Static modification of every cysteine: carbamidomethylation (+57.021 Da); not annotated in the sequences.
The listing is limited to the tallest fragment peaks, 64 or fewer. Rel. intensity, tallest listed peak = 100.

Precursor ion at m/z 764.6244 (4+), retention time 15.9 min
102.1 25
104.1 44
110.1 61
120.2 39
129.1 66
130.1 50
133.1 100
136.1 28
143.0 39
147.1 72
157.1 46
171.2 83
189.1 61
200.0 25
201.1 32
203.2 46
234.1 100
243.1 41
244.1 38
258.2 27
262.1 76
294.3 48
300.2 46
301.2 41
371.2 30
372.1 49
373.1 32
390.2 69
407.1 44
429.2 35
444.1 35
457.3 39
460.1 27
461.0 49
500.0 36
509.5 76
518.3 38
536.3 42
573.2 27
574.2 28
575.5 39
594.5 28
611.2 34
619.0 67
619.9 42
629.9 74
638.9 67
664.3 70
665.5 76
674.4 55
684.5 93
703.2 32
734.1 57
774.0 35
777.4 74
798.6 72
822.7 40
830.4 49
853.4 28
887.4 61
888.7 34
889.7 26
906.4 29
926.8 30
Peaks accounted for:
- imm M, 104.1
- imm H, 110.1
- imm F, 120.2
- y(1)-H2O, 129.1
- a(1), 133.1
- imm Y, 136.1
- y(1), 147.1
- a(2), 234.1
- b(2), 262.1
- y(2), 294.3
- b(3), 390.2
- y(3), 407.1
- b(4), 461.0
- y(4), 536.3
- b(5), 574.2
- b(11)^2, 638.9
- y(5), 664.3
- b(12)^2, 674.4
- y(20)^3, 774.0
- y(6), 777.4
- y(13)^2, 798.6
- y(7), 906.4
Call: CTQALYHSSIDALEVMSDQELKELFK, confident
Molecular formula: C133H211N33O45S2; Monoisotopic mass: 3054.4678 Da; Mass error: +0.2 ppm; Share of listed intensity explained: 41%; Bonds covered: 15 of 25; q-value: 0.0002; Observed mass: 3054.468 Da

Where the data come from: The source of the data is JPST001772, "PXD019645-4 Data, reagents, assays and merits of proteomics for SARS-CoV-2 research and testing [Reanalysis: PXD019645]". Proteins were proteolysed with trypsin. Analysis was carried out on Orbitrap Fusion Lumos. Fragment masses are of low resolution, good to about 0.5 m/z.